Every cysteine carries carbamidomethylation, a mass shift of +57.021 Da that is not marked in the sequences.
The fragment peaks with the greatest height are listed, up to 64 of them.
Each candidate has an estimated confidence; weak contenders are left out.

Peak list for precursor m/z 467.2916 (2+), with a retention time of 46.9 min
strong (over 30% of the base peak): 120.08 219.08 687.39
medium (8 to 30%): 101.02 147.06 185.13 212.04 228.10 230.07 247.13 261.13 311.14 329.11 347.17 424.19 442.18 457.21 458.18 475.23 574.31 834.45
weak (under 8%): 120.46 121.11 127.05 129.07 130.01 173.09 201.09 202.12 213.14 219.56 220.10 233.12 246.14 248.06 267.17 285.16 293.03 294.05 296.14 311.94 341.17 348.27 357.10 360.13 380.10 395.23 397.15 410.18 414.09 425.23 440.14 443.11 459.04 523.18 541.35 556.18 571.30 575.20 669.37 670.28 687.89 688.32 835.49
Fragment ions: y1 (147.06); y2 (246.14); y3 (347.17); y4 (475.23); y5 (574.31); y6 (687.39); y7 (834.45); b2 (247.13); b3 (360.13); b6 (688.32); y1-18 (129.07); y2-18 (228.10); y3-18 (329.11); y4-18 (457.21); y6-18 (669.37); a2 (219.08); imm. F (120.08); y5 isotope (575.20); y7 isotope (835.49)
Ranked matches:
- VFLVQTVK	0.99
Intensity explained: 64% | Bond coverage: 7 of 7 | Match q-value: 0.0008 | Order taken from the database: none

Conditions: The protease used was trypsin. Fragmentation: HCD. Fragment tolerance: 0.5 m/z.